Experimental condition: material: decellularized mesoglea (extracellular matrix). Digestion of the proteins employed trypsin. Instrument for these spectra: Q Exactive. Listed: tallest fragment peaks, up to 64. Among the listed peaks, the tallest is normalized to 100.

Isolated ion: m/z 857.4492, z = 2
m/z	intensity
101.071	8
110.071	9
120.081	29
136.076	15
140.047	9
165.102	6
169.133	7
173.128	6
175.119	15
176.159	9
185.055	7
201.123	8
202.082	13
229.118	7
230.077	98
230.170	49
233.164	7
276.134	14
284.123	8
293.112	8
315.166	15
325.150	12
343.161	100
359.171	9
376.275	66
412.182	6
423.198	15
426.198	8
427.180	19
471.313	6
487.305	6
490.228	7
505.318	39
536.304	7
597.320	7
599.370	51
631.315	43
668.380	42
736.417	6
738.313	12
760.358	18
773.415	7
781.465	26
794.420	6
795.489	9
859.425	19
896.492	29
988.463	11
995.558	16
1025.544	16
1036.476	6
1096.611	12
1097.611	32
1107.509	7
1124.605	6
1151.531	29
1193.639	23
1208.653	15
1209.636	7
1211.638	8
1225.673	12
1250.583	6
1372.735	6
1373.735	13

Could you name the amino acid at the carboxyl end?
K = lysine.

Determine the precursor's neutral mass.
Neutral mass: 1712.884 Da; formula: (m/z − 1.00728) × 2.

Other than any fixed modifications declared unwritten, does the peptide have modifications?
Yes, it bears a TMT 6/10/11-plex tag on K12.

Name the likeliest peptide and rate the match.
NDLFQTVDLYEK[+229.1629] (99%)

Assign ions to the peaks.
mz,ion
376.275,y1
505.318,y2
668.380,y3
781.465,y4
896.492,y5
995.558,y6
1096.611,y7
230.077,b2
343.161,b3
490.228,b4
487.305,y2-H2O
325.150,b3-H2O
202.082,a2
315.166,a3
173.128,internal-TV-CO
201.123,internal-TV
229.118,internal-DL
276.134,internal-FQ
293.112,internal-YE
101.071,Q immonium
120.081,F immonium
136.076,Y immonium
230.170,tag ion

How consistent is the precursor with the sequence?
Calculated m/z 857.4485 implies an error of +0.8 ppm.

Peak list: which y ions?
y1, y2, y3, y4, y5, y6 and y7.